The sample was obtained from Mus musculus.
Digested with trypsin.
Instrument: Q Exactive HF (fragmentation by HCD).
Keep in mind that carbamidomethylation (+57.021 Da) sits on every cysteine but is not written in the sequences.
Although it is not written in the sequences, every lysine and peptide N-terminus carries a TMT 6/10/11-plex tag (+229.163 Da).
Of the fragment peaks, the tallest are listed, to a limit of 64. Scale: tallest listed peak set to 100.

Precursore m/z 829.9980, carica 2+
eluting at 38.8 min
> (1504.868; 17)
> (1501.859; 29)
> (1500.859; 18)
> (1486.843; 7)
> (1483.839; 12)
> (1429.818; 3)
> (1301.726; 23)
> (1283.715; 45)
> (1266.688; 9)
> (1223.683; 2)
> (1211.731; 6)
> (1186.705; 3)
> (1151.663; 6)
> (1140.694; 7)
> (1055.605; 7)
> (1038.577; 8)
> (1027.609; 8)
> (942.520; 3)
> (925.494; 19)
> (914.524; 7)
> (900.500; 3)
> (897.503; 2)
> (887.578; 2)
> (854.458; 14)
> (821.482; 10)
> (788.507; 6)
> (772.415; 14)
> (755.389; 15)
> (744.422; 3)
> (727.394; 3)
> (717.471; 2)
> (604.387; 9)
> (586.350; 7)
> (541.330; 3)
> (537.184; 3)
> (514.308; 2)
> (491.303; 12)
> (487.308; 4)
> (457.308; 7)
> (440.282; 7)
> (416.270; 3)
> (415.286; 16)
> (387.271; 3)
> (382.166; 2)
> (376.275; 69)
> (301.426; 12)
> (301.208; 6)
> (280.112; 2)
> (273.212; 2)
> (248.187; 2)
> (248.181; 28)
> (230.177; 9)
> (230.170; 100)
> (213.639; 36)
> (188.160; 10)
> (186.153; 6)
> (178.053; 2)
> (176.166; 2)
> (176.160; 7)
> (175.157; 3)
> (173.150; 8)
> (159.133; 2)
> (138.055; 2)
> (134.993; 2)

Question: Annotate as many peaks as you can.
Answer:
- y1, 376.275
- y2, 491.303
- y3, 604.387
- y4, 717.471
- y5, 788.507
- y6, 887.578
- b1, 301.208
- b2, 457.308
- b3, 586.350
- b5, 772.415
- b7, 942.520
- b8, 1055.605
- b10, 1283.715
- b2-17, 440.282
- b5-17, 755.389
- b6-17, 854.458
- b7-17, 925.494
- b8-17, 1038.577
- b9-17, 1151.663
- b10-17, 1266.688
- a1, 273.212
- a5, 744.422
- a7, 914.524
- a8, 1027.609
- precursor-17(2+), 821.482
- intact tag, 230.170

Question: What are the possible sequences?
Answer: AREGEVAIIDK
Chance of being right: 0.99

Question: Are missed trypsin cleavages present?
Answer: 1: after R2.

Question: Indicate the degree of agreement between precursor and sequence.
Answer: That is an error of +2.8 ppm, since the calculated m/z is 829.9957.

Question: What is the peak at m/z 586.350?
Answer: m/z 586.350 represents b3, namely the first 3 residues (ARE), charge 1+.

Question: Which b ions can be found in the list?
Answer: b1, b2, b3, b5, b7, b8 and b10.